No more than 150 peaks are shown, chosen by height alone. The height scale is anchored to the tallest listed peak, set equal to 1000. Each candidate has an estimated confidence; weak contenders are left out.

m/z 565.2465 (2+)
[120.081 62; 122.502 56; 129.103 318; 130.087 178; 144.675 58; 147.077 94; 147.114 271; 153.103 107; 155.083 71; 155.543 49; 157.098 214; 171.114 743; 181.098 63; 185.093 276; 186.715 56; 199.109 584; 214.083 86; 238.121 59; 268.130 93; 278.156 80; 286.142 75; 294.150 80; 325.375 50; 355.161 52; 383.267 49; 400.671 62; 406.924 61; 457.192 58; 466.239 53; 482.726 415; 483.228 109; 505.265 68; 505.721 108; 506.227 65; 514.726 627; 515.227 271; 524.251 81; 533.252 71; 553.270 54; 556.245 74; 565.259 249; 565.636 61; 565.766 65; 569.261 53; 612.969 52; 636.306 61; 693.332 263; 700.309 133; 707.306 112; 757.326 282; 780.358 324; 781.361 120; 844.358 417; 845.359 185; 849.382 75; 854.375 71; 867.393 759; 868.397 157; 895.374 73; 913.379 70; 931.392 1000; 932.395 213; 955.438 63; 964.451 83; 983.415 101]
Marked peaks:
- 129.103: y1-H2O
- 130.087: y1-NH3
- 147.114: y1
- 157.098: internal PS-CO
- 171.114: a2
- 181.098: b2-H2O
- 185.093: internal PS
- 199.109: b2
- 268.130: b3-H2O
- 278.156: y2
- 286.142: b3
- 355.161: b4-H2O
- 457.192: y9-H2O++
- 466.239: y4
- 482.726: y10-CH4SO++
- 483.228: y10-CH4SO++ M+1
- 505.721: y10-H2O++
- 506.227: y10-H2O++ M+1
- 514.726: y10++
- 515.227: y10++ M+1
- 533.252: precursor-CH4SO++
- 553.270: y5
- 556.245: precursor-H2O++
- 636.306: y6-CH4SO
- 693.332: y7-CH4SO
- 700.309: y6
- 757.326: y7
- 780.358: y8-CH4SO
- 781.361: y8-CH4SO M+1
- 844.358: y8
- 845.359: y8 M+1
- 867.393: y9-CH4SO
- 868.397: y9-CH4SO M+1
- 913.379: y9-H2O
- 931.392: y9
- 932.395: y9 M+1
- 964.451: y10-CH4SO
Sequence: TPSSGM[Oxidation]SSTMK, probability 0.80 or TPSSGMSSTM[Oxidation]K, probability 0.15

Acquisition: The proteins underwent trypsin digestion. How were the spectra acquired? On Orbitrap Exploris 480, using HCD.